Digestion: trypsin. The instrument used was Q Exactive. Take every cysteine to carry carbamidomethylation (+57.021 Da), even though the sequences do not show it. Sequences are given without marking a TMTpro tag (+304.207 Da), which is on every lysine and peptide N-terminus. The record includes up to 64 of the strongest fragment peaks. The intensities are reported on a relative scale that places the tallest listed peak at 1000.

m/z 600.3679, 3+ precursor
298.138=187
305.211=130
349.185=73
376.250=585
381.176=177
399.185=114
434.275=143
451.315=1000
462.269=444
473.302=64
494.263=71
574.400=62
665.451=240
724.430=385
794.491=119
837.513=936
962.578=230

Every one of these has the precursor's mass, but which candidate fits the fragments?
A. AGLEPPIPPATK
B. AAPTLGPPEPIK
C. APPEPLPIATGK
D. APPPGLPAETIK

D; APPPGLPAETIK. Matches among the b and y ions: 2 for A, 2 for B, 3 for C and 8 for D.

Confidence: 0.99
Fragment annotation:
internal PAE: 298.138
tag ion: 305.211
internal PPPG: 349.185
b1: 376.250
internal PAET: 399.185
y1: 451.315
internal PPPGL: 462.269
b2: 473.302
y3: 665.451
b5: 724.430
y4: 794.491
b6: 837.513
y6: 962.578